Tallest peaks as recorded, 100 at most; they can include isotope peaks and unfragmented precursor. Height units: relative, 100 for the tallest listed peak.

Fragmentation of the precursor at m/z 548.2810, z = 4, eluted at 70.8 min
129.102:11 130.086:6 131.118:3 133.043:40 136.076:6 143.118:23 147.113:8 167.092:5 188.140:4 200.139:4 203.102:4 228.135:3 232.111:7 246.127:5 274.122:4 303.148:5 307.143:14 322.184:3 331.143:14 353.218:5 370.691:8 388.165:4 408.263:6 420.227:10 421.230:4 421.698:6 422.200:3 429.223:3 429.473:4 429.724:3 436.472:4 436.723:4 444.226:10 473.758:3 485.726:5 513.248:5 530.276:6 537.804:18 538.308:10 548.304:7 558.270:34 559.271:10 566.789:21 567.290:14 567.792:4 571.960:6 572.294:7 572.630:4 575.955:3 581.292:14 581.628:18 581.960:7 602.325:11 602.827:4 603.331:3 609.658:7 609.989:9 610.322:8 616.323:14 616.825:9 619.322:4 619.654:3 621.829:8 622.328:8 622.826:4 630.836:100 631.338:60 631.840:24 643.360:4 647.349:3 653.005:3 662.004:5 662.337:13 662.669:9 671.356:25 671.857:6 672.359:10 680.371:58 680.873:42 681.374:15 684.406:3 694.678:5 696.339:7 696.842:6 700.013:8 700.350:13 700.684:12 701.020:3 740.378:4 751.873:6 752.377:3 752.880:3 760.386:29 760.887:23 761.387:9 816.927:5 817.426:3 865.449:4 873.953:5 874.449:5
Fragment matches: 147.11 y1, 408.26 y7++, 537.80 y10++, 602.33 y11++, 630.84 y12++, 680.37 y13++, 760.39 y14++, 816.93 y15++, 873.95 y16++, 331.14 b2, 444.23 b3, 558.27 b4, 671.36 b5, 129.10 y1-H2O, 130.09 y1-NH3, 200.14 y2-H2O, 621.83 y12-H2O++, 751.87 y14-NH3++, 143.12 a1, 303.15 a2, 530.28 a4, 643.36 a5, 228.14 int. LN, 246.13 int. C(cam)L-CO, 274.12 int. C(cam)L, 388.17 int. C(cam)LN, 133.04 immonium C(cam), 538.31 y10++ iso1, 559.27 b4 iso1, 602.83 y11++ iso1, 603.33 y11++ iso2, 622.33 y12-H2O++ iso1, 622.83 y12-H2O++ iso2, 631.34 y12++ iso1, 631.84 y12++ iso2, 672.36 b5 iso1, 680.87 y13++ iso1, 681.37 y13++ iso2, 752.38 y14-NH3++ iso1, 752.88 y14-NH3++ iso2, 760.89 y14++ iso1, 761.39 y14++ iso2, 817.43 y15++ iso1, 874.45 y16++ iso1
Candidate peptides:
1. (cam)-LC(cam)LNIC(cam)VGESGDRLTRAAK | 0.75
Observed mass: 2189.095 Da

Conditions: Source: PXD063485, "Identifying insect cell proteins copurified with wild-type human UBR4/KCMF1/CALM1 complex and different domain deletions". The specimen is from Trichoplusia ni. Sample details: strain: High Five cells; material: purified recombinant human UBR4/KCMF1/CALM1 complex with copurified insect proteins; extract: HisTrap affinity and size-exclusion purification. The sample was digested using trypsin. For these measurements the instrument was Orbitrap Exploris 480 and fragmentation was done by HCD.